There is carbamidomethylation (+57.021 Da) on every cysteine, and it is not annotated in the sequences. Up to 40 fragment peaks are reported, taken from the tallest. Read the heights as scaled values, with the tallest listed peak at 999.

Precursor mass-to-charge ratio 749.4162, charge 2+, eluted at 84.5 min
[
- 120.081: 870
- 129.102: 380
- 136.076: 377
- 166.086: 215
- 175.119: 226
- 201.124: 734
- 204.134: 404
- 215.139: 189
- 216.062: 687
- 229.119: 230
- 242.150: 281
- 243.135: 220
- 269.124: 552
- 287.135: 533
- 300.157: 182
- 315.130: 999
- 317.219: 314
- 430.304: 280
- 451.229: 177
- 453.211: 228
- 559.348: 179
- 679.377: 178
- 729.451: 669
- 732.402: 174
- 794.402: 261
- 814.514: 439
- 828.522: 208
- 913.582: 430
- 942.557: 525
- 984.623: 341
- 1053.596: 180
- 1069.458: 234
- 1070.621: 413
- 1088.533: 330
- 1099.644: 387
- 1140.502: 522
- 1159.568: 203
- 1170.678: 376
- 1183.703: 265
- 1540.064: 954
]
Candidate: (carb)-DGVLQNVGLELLGK (0.80)
Neutral mass: 1496.818 Da
Peaks accounted for: y2 (204.134), y3 (317.219), y4 (430.304), y5 (559.348), y7 (729.451), y8 (828.522), y9 (942.557), y10 (1070.621), y11 (1183.703), b2 (216.062), b3 (315.130), y1-H2O (129.102), y10-NH3 (1053.596), a3 (287.135), internal GLE (300.157)

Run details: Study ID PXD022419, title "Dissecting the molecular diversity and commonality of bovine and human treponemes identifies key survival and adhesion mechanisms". Experimental condition: organism: Treponema phagedenis; material: cell pellet. Protease for the digest: trypsin. MS/MS acquired on Q Exactive.